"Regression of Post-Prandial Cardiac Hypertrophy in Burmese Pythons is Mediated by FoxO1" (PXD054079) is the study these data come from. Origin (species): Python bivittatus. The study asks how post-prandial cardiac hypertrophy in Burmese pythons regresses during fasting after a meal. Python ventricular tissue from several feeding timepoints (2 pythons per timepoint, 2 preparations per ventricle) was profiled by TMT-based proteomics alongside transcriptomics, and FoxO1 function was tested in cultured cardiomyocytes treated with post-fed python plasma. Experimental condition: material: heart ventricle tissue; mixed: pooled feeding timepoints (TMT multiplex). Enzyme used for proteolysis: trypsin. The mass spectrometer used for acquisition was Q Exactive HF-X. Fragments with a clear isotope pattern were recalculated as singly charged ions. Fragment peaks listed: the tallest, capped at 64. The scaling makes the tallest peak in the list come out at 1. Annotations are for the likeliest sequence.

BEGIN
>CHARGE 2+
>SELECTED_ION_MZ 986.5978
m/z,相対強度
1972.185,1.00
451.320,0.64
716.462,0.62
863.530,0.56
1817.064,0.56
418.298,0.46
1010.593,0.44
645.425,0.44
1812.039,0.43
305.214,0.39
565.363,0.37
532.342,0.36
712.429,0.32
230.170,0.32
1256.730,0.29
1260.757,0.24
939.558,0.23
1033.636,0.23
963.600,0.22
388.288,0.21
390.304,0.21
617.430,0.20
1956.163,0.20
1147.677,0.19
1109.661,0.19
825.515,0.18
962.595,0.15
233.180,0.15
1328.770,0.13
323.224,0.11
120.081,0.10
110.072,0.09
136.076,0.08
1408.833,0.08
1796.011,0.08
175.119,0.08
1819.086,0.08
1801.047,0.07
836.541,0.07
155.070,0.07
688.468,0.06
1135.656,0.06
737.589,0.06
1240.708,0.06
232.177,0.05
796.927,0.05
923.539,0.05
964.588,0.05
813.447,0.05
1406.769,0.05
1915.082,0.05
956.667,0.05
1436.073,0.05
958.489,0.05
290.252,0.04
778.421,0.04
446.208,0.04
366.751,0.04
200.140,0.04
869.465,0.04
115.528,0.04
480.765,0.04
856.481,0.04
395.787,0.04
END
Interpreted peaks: 451.320 (y1) | 565.363 (y2) | 712.429 (y3) | 825.515 (y4) | 939.558 (y5) | 1010.593 (y6) | 1109.661 (y7) | 1256.730 (y8) | 418.298 (b1) | 532.342 (b2) | 645.425 (b3) | 716.462 (b4) | 863.530 (b5) | 962.595 (b6) | 1033.636 (b7) | 1147.677 (b8) | 1260.757 (b9) | 390.304 (a1) | 617.430 (a3) | 688.468 (a4) | 1972.185 (parent) | 120.081 (Imm-F) | 305.214 (intact tag)
Candidate: (+304.21)-LNLAFVANLFNK(+304.21) (confidence 0.99)
Chemical formula: C81[13C]14H152N18[15N]4O22; Theoretical neutral mass: 1971.1803 Da; Mass error: +0.4 ppm; Bonds covered: 11 of 11; Protein: Plastin-3 (PLS3, A0A9F2PLN9)